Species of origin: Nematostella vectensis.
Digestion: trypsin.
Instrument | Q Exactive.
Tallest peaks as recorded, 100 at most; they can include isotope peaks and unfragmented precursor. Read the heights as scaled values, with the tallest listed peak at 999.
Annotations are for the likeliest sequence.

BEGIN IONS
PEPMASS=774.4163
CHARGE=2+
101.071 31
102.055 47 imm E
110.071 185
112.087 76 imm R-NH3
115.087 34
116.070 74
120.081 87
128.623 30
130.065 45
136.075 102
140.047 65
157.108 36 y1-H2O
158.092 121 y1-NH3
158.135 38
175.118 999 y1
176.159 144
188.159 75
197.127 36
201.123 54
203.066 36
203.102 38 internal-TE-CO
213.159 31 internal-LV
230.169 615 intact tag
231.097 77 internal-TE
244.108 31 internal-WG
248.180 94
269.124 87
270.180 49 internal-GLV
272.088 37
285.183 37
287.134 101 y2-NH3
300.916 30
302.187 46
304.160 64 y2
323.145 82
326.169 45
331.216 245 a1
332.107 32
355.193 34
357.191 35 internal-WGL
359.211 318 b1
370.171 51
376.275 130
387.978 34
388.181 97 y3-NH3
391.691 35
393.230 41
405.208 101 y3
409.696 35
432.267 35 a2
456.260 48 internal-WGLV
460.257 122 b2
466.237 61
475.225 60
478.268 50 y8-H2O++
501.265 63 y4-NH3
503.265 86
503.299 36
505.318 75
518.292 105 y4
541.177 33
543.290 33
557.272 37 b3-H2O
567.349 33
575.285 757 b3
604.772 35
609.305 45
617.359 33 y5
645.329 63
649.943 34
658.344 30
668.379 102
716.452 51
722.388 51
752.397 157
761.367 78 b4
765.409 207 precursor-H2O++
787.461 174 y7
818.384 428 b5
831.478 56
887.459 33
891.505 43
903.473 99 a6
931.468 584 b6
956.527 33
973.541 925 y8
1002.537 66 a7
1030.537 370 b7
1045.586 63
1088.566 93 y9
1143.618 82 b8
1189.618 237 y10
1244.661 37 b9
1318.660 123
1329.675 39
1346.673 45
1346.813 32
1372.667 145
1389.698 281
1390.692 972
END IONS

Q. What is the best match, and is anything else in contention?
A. [+229.1629]-ETDWGLVLTER (99%)

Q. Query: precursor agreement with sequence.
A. Using the theoretical m/z of 774.4170, one obtains an error of -0.9 ppm.